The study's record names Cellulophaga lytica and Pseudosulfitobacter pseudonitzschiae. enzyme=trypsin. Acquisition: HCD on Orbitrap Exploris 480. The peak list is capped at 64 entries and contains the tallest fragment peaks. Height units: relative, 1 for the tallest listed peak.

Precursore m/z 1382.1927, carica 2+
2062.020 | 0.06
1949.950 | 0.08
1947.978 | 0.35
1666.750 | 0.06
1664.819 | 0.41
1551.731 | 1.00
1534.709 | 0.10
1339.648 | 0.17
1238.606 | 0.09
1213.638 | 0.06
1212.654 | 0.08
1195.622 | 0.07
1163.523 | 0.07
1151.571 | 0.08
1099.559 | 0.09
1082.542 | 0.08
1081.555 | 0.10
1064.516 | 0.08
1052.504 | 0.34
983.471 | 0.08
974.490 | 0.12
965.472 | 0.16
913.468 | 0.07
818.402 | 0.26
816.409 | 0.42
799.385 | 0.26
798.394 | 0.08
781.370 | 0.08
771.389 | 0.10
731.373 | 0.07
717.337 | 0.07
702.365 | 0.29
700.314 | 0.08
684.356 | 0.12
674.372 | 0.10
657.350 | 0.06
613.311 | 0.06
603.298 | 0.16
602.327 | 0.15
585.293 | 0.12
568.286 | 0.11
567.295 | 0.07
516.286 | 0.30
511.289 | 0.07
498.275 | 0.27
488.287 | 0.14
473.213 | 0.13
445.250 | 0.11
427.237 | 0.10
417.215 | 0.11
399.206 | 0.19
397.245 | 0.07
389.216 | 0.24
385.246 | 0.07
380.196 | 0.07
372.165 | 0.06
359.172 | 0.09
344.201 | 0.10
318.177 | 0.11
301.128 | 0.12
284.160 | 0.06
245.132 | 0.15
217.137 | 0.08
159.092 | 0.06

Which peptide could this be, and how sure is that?
1. MLVTAWNPSVLPDTSVSFSENVANGK, near certain, 99%

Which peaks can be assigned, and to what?
imm(W) (159.092) | a2 (217.137) | b2 (245.132) | internal PSV (284.160) | internal WN (301.128) | y3 (318.177) | b3 (344.201) | internal TAW (359.172) | internal AWN (372.165) | internal LVTA (385.246) | y4 (389.216) | internal PSVL (397.245) | b4-H2O (427.237) | b4 (445.250) | internal TAWN (473.213) | y5 (488.287) | b5-H2O (498.275) | b5 (516.286) | y6 (602.327) | a6 (674.372) | b6-H2O (684.356) | b6 (702.365) | y7 (731.373) | b7-H2O (798.394) | b7-NH3 (799.385) | b7 (816.409) | y8 (818.402) | b8 (913.468) | y9 (965.472) | y19++ (974.490) | b9-NH3 (983.471) | y10 (1052.504) | b10-H2O (1081.555) | b10-NH3 (1082.542) | b10 (1099.559) | y11 (1151.571) | b11-NH3 (1195.622) | b11 (1212.654) | y12 (1238.606) | y13 (1339.648) | y15-NH3 (1534.709) | y15 (1551.731) | y16 (1664.819) | y19 (1947.978) | y20 (2062.020)

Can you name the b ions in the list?
b2, b3, b4, b5, b6, b7, b8, b10 and b11.

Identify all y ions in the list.
y3, y4, y5, y6, y7, y8, y9, y10, y11, y12, y13, y15, y16, y19 and y20.